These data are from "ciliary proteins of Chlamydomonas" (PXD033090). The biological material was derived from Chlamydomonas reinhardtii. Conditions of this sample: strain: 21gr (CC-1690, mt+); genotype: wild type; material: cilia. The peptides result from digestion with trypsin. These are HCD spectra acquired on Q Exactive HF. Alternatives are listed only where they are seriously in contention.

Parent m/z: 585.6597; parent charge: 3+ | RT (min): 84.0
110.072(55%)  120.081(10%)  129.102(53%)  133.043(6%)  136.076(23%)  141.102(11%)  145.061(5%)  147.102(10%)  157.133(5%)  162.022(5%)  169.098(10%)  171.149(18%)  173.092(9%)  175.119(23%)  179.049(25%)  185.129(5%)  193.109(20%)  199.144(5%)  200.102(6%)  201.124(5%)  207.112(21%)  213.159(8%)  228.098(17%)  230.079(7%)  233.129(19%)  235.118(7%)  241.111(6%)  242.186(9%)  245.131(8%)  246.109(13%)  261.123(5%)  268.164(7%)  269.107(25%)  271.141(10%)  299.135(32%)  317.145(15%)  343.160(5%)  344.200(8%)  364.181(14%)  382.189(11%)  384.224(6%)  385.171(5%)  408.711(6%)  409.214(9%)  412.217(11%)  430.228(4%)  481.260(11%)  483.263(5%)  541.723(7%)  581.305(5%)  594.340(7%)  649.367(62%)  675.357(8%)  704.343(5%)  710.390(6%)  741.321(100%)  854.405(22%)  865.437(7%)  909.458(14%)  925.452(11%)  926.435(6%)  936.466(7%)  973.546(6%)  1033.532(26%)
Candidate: HMLVLKPATDPTYLR
Confidence in the match: very strong, 99%
Mods: none
Elemental formula: C80H131N21O21S
Error: +1.3 ppm
Share of listed intensity explained: 33%
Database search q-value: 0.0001
Organism: Chlamydomonas reinhardtii
Precursor neutral mass: 1753.957 Da
Order not shown by the fragments: H1-M2, T9-D10, P11-L14
Annotation: imm(H) at 110.072; imm(Y) at 136.076; y(1) at 175.119; a(2) at 241.111; b(2) at 269.107; int. MLV at 344.200; b(3)-H2O at 364.181; b(3) at 382.189; int. PATD at 385.171; b(4) at 481.260; y(10)++ at 581.305; b(5) at 594.340; y(5) at 649.367; y(7) at 865.437; y(8) at 936.466; b(9)-H2O at 973.546; y(9) at 1033.532